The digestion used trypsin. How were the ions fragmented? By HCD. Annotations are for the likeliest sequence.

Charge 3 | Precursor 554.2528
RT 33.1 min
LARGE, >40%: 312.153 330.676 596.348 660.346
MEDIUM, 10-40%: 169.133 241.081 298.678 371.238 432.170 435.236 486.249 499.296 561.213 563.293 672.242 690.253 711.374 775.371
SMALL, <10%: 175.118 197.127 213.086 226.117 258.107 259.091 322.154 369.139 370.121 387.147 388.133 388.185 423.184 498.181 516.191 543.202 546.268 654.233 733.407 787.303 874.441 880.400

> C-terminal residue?
Residue: arginine (R).

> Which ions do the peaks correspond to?
y1 = 175.118, y2 = 322.154, y3 = 435.236, y4 = 563.293, y5 = 660.346, y5^2 = 330.676, y6 = 775.371, y6^2 = 388.185, y7 = 874.441, y8^2 = 486.249, b4 = 432.170, b5 = 561.213, b6 = 690.253, b7 = 787.303, y3-CH4SO = 371.238, y4-CH4SO = 499.296, y4-NH3 = 546.268, y5-CH4SO = 596.348, y5-CH4SO^2 = 298.678, y6-CH4SO = 711.374, b5-H2O = 543.202, b6-H2O = 672.242, PV-CO internal = 169.133, PV internal = 197.127, DP internal = 213.086, PQ internal = 226.117, EE-H2O internal = 241.081, QE internal = 258.107, EE internal = 259.091, PVD internal = 312.153, QEE-H2O internal = 369.139, EEE-H2O internal = 370.121, QEE internal = 387.147, EEE internal = 388.133, QEEE internal = 516.191

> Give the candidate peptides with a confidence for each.
SSQEEEPVDPQLM[Oxidation]R (prob. 0.99)

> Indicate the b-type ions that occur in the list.
b4, b5, b6 and b7.

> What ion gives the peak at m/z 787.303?
m/z 787.303 corresponds to b7, i.e. the first 7 residues (SSQEEEP), charge 1+.